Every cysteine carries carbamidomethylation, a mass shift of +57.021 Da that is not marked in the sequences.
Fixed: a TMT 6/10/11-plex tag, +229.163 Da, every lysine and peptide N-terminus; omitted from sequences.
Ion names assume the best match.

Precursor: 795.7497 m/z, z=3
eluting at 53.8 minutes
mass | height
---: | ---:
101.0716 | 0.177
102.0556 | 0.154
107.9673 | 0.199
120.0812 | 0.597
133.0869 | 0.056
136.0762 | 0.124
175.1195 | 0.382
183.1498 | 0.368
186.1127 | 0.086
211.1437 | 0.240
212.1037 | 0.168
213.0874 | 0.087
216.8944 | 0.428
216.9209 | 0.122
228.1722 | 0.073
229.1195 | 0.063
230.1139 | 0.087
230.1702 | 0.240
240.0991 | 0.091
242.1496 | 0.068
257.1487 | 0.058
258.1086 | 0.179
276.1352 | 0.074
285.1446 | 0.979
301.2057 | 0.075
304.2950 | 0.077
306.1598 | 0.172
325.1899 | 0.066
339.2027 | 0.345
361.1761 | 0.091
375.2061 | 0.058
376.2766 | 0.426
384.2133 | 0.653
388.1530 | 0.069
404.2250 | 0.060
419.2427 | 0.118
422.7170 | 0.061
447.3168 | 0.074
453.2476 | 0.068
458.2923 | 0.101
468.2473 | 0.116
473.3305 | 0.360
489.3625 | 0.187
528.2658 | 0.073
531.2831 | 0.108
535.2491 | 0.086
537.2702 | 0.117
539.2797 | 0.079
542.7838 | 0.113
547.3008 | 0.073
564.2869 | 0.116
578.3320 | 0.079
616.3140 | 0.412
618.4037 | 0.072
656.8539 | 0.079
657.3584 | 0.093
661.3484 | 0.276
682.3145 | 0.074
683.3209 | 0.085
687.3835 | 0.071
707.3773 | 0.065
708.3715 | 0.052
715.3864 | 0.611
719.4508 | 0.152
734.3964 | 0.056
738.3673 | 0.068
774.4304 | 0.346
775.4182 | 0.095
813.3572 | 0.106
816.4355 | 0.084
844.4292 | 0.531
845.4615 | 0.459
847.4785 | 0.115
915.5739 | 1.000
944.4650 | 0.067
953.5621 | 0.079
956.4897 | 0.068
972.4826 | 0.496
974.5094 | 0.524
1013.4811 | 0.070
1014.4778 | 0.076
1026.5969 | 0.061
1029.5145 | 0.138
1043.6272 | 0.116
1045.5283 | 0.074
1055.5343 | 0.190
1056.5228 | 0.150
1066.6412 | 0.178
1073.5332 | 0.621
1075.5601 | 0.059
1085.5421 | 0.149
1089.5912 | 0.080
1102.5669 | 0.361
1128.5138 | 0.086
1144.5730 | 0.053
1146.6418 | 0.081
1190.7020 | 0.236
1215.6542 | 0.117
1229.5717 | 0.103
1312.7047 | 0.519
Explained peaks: 175.1195 y1 +R; 306.1598 y2 +M; 419.2427 y3 +L; 547.3008 y4 +Q; 661.3484 y5 +N; 774.4304 y6 +L; 845.4615 y7 +A; 974.5094 y8 +E; 1102.5669 y9 +Q; 1215.6542 y10 +L; 1312.7047 y11 +P; 656.8539 y11 2+; 707.3773 y12 2+ +T; 616.3140 b3 +QEE; 715.3864 b4 +V; 844.4292 b5 +E; 972.4826 b6 +Q; 1073.5332 b7 +T; 956.4897 y8-H2O; 1085.5421 y9-NH3; 542.7838 y9-H2O 2+; 1055.5343 b7-H2O; 687.3835 a4; 816.4355 a5; 339.2027 internal-PLQ; 468.2473 internal-PLQE; 539.2797 internal-PLQEA; 101.0716 Imm-Q; 102.0556 Imm-E; 230.1702 cleaved tag; 657.3584 y11 2+ isotope
Candidates:
#1 QEEVEQTPLQEALNQLMR (prob. 99%)
Modifications: only the fixed ones | Formula: C98[13C]4H170N27[15N]O35S | Calculated monoisotopic mass: 2384.2209 Da | Precursor error: +2.7 ppm | Species: Rattus norvegicus | Measured neutral mass: 2384.227 Da | Order not shown by the fragments: Q1-E3

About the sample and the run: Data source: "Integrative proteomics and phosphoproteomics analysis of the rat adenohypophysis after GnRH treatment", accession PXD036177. Sampled organism(s): Rattus norvegicus. The digestion used trypsin. Setup: Q Exactive HF, HCD.